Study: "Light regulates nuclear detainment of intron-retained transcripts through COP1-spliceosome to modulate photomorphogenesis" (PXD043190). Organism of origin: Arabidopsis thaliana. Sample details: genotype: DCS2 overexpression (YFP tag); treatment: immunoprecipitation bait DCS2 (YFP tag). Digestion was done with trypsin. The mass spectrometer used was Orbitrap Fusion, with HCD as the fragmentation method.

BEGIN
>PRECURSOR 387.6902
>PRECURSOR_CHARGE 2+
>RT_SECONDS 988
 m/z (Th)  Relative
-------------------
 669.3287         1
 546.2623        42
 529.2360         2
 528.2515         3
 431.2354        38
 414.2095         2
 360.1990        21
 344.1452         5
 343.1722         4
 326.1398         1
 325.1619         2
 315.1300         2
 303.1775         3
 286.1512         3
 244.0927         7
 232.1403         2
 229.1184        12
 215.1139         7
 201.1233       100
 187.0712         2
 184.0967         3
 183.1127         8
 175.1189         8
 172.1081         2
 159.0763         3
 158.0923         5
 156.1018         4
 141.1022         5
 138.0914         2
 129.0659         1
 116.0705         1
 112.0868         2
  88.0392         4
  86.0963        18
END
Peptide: DLDAGAGR
ID confidence: 99%
Close rivals: none
Modified residues: none
Molecular formula: C30H51N11O13
Theoretical neutral mass: 773.3668 Da
Precursor error: -1.2 ppm
Bond coverage: 6 of 7
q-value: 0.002
Observed mass: 773.366 Da
Peak assignments: y1+ (175.12) | y2+ (232.14) | y3+ (303.18) | y4+ (360.20) | y5+ (431.24) | y6+ (546.26) | b2+ (229.12) | b3+ (344.15) | y1-NH3+ (158.09) | y2-NH3+ (215.11) | y3-NH3+ (286.15) | y4-NH3+ (343.17) | y5-NH3+ (414.21) | y6-H2O+ (528.25) | y6-NH3+ (529.24) | a1+ (88.04) | a2+ (201.12) | int(AG) (129.07) | int(DA-CO) (159.08) | int(DA) (187.07) | int(DAG) (244.09) | int(DAGA) (315.13) | imm L/I (86.10) | imm R-NH3 (112.09)